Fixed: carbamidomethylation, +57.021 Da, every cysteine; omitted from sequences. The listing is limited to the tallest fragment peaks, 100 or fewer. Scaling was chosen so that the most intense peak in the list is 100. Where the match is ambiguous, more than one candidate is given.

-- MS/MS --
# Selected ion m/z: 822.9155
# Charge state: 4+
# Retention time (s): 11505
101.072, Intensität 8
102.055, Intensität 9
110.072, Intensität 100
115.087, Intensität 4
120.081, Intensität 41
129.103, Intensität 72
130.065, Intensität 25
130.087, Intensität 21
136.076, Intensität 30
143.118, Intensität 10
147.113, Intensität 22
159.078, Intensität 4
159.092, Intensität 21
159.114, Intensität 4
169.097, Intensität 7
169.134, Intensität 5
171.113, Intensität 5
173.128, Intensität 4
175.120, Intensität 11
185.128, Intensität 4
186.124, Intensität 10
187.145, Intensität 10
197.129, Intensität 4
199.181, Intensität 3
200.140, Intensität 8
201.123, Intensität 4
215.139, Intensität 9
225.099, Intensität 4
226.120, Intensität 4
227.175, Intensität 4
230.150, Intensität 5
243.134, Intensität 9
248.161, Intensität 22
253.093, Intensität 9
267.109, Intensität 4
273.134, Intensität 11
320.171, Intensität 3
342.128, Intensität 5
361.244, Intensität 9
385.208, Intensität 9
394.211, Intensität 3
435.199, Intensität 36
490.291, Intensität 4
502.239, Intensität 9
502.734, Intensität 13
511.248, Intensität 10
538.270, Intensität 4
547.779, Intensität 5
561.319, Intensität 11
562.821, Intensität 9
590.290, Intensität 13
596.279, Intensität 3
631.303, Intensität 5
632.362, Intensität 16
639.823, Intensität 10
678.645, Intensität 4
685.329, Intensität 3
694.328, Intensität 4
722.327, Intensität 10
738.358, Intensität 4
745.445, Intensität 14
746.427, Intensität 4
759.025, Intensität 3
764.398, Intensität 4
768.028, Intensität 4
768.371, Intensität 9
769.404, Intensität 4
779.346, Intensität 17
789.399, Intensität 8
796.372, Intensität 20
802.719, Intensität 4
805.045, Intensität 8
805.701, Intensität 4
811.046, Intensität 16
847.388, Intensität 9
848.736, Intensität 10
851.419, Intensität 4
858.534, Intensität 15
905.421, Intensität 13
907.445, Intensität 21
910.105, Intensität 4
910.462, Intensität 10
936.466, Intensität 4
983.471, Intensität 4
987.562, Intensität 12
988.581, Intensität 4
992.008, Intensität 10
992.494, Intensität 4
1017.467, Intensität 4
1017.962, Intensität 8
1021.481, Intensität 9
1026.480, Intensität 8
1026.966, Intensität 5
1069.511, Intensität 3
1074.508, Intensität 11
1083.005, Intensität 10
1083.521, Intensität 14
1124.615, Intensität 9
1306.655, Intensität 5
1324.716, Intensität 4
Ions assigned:
  102.055 E immonium
  110.072 H immonium
  129.103 y1-H2O
  130.087 y1-NH3
  136.076 Y immonium
  147.113 y1
  159.078 internal TG
  159.092 W immonium
  173.128 internal SL-CO
  185.128 internal LA
  186.124 internal GK
  187.145 internal LT-CO
  197.129 internal LT-H2O
  199.181 internal LL-CO
  201.123 internal SL
  215.139 internal LT
  225.099 internal SH
  227.175 internal LL
  230.150 y2-H2O
  243.134 internal EL
  248.161 y2
  253.093 internal HD
  267.109 internal HE
  320.171 b2
  361.244 y3
  385.208 internal LAAE
  435.199 b3
  490.291 y4
  502.239 b8-H2O(2+)
  502.734 b8-NH3(2+)
  511.248 b8(2+)
  561.319 y5
  562.821 y10(2+)
  632.362 y6
  694.328 a5
  722.327 b5
  745.445 y7
  768.028 b19(3+)
  779.346 b6
  811.046 b20(3+)
  847.388 b13(2+)
  848.736 b21(3+)
  858.534 y8
  907.445 b7
  910.105 b23(3+)
  987.562 y9
  992.008 y18(2+)
  1017.467 b17-H2O(2+)
  1017.962 b17-NH3(2+)
  1021.481 b8
  1026.480 b17(2+)
  1074.508 b18-NH3(2+)
  1083.005 b18(2+)
  1124.615 y10
  1306.655 b10
Best hit: RYDWTGKNWVYSHDGVSLHELLAAELTK
Est. probability: 0.99
Next best: -
PTMs: none
Monoisotopic mass: 3287.6364 Da
Bonds covered: 19 of 27
Taxon: Homo sapiens

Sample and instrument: In terms of species, the sample is from Homo sapiens. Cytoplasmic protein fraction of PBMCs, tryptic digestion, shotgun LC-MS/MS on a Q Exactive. Experimental condition: material: peripheral blood mononuclear cells; treatment: inflammatory stimulation; extract: cytoplasmic protein fraction; method: Q Exactive, shotgun LC-MS/MS. The peptides come from proteins digested with trypsin. Fragmentation was carried out by HCD.